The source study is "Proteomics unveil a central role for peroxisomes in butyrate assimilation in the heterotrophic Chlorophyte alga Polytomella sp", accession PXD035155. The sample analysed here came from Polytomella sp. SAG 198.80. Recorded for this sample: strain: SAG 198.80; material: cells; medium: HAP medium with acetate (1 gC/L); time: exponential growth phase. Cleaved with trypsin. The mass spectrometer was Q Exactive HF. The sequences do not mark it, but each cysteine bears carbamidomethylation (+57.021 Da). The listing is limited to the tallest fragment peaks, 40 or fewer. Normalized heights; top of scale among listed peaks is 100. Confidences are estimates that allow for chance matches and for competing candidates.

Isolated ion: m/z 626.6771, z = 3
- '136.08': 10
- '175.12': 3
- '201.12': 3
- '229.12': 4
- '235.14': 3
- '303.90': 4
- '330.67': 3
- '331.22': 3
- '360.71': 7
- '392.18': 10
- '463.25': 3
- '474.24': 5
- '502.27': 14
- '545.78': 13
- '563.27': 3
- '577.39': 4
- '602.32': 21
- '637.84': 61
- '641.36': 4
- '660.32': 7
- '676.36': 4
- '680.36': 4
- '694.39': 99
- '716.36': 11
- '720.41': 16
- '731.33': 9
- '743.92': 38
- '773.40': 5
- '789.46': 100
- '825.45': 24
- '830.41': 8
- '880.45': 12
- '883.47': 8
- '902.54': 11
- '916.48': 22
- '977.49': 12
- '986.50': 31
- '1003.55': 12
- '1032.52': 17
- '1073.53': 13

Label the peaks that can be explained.
m/z 694.39: y12 2+
m/z 637.84: y11 2+
m/z 743.92: y13 2+
m/z 986.50: y8-NH3
m/z 825.45: y14 2+
m/z 602.32: y10 2+
m/z 720.41: y5
m/z 502.27: y8 2+
m/z 545.78: y9 2+
m/z 1073.53: y9-NH3
m/z 1003.55: y8
m/z 392.18: b3
m/z 136.08: imm Y
m/z 360.71: y5 2+
m/z 229.12: b2
m/z 175.12: y1
m/z 331.22: y2
m/z 201.12: a2

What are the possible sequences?
LDYVLALSPADFLERR (near certain)

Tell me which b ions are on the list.
b2 and b3.

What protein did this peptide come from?
40S ribosomal protein S9 (PPAR00522_LOCUS22272, A0A7S0YU52, Polytomella parva), residues 95 to 110; number of other genes with the same peptide: 1.

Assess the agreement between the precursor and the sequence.
Theory gives m/z 626.6755; the error is then +2.5 ppm.